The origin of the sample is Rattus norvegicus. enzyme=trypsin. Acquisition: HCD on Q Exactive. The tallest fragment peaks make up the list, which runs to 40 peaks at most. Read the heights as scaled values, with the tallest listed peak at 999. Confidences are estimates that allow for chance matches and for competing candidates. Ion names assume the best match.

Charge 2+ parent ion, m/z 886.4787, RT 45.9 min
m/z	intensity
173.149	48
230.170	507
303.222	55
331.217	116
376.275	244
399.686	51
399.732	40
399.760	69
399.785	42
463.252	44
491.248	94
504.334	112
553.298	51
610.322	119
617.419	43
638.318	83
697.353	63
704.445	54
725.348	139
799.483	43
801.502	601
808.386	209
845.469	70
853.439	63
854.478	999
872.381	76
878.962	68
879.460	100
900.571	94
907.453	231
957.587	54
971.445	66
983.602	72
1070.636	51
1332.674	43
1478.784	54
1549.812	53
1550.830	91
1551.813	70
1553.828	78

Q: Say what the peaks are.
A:
y1 +K[TMT6plex]: 376.275
y2 +Q: 504.334
y3 +L: 617.419
y4 +S: 704.445
y5 +P: 801.502
y6 +V: 900.571
b1 +[TMT6plex]-T: 331.217
b2 +C[Carbamidomethyl]: 491.248
b3 +F: 638.318
b4 +S: 725.348
b5 +M[Oxidation]: 872.381
b6 +V: 971.445
y7-CH4SO: 983.602
y8-CH4SO: 1070.636
b5-CH4SO: 808.386
b6-CH4SO: 907.453
b10-CH4SO: 1332.674
a1: 303.222
a2: 463.252
a3: 610.322
a4: 697.353
prec-CH4SO++: 854.478
tag ion: 230.170

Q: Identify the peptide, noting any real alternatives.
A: [TMT6plex]-TC[Carbamidomethyl]FSM[Oxidation]VPSLQK[TMT6plex], 99%

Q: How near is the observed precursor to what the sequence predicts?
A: Error +0.8 ppm vs. calculated m/z 886.4780.